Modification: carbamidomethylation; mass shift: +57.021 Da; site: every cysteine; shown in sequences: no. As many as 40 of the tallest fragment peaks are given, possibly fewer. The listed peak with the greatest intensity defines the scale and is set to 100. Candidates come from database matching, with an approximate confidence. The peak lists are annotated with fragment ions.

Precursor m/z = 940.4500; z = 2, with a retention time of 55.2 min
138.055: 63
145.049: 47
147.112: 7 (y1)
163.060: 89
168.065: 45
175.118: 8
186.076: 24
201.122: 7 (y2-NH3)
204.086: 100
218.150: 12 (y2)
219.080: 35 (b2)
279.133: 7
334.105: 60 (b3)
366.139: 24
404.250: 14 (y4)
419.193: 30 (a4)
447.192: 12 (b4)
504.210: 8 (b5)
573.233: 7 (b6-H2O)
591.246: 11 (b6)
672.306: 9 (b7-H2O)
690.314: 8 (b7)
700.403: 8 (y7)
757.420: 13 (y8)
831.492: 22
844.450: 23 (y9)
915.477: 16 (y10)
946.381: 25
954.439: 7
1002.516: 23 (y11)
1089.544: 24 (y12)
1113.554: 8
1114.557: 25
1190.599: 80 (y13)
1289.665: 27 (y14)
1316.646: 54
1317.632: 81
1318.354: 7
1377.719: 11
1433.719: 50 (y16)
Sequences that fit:
- M[+15.9949]ADIGSVTSSASGPAQSVAK [very likely, 90%]
Molecular formula: C76H130N22O31S; Calculated monoisotopic mass: 1878.8993 Da; Precursor mass error: -7.4 ppm; Matched intensity: 43%; Cleavages seen: 15 of 19; Species: Homo sapiens; Measured neutral mass: 1878.885 Da; Order not shown by the fragments: M1-A2, P14-Q16, S17-V18

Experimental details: The sample was prepared from Homo sapiens. The sample: material: cultured cells; medium: RPMI 1640 with 10% fetal calf serum. Fragment ions were generated by HCD.